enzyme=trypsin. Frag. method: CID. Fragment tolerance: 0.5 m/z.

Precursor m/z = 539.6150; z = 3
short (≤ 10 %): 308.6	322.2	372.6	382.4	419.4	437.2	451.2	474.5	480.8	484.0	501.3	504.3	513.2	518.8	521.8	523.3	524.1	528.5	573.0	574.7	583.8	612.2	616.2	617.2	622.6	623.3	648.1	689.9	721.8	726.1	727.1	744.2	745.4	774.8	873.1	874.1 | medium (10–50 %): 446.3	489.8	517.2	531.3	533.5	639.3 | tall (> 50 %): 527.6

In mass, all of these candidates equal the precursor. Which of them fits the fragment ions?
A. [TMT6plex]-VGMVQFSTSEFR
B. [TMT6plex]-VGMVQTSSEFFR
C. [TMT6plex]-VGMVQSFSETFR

Candidate A, [TMT6plex]-VGMVQFSTSEFR. Count of matched b and y ions: 10 for A, 7 for B and 8 for C.

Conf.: very high, 99%
Labelled peaks:
* 322.2 = y2
* 446.3 = b6^2+
* 451.2 = y3
* 489.8 = b7^2+
* 501.3 = y8^2+
* 517.2 = b3
* 531.3 = b8-H2O^2+
* 533.5 = precursor-H2O^3+
* 574.7 = b9-H2O^2+
* 639.3 = y5
* 726.1 = y6
* 727.1 = y6 isotope
* 744.2 = b5